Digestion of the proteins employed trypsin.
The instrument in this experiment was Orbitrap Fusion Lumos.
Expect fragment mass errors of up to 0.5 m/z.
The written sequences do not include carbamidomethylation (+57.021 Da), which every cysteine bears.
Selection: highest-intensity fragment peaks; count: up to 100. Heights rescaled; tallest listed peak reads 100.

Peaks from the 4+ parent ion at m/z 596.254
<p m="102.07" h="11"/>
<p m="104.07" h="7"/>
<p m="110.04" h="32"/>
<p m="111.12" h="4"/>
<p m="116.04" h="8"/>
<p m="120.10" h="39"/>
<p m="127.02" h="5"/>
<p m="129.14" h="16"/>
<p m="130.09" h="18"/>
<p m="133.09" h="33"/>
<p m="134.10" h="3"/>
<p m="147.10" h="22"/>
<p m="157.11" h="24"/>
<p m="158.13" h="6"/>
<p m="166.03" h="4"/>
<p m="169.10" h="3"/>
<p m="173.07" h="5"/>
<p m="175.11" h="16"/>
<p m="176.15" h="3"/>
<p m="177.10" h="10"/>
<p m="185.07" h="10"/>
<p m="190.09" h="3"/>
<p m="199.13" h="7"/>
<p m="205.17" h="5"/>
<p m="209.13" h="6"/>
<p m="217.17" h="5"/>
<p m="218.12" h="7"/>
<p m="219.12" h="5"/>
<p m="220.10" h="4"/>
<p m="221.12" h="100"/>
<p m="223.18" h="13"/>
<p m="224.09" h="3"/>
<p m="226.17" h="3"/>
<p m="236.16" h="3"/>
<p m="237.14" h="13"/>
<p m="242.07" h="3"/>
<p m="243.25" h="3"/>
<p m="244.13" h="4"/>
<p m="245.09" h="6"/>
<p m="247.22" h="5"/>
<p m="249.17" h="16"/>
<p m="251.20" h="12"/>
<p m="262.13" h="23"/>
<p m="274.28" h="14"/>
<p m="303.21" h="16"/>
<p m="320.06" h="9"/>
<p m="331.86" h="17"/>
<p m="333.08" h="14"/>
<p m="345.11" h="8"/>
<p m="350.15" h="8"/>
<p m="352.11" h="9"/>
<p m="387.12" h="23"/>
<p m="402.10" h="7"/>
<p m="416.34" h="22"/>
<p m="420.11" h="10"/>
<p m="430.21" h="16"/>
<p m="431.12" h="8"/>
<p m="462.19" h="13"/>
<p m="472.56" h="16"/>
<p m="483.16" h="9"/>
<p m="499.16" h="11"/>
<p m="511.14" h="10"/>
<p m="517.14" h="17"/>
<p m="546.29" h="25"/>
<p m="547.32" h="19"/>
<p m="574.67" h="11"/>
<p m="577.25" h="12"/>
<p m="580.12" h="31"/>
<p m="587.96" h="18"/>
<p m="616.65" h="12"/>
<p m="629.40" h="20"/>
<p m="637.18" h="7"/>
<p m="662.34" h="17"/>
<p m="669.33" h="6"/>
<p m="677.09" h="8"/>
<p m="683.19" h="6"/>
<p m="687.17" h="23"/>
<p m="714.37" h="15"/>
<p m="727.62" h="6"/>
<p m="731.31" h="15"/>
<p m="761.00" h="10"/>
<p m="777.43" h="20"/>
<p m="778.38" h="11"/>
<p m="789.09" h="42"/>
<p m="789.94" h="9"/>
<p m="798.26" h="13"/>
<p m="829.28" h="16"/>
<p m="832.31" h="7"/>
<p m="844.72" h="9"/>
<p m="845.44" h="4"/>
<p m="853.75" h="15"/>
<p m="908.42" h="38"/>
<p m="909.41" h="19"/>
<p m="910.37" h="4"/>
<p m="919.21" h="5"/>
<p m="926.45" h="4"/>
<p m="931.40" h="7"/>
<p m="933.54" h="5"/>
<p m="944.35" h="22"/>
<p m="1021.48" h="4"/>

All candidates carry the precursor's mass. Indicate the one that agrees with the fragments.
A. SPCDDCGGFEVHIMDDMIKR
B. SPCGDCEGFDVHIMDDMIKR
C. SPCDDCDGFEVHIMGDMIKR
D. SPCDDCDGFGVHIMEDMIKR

Option B, SPCGDCEGFDVHIMDDMIKR. Matched b and y ion counts: 20 for A, 27 for B, 14 for C and 14 for D.

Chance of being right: 99%
Marked peaks:
104.07: M immonium
110.04: H immonium
120.10: F immonium
157.11: a2 or y1-H2O
175.11: y1
185.07: b2
274.28: y4 2+
303.21: y2
331.86: y5 2+
345.11: b3
402.10: b4
416.34: y3
499.16: b5-H2O
517.14: b5
547.32: y4
580.12: y9 2+
629.40: y10 2+
662.34: y5
687.17: y11 2+
777.43: y6
778.38: y6 M+1
789.09: y13 2+
908.42: y7
909.41: y7 M+1
933.54: y15 2+
1021.48: y8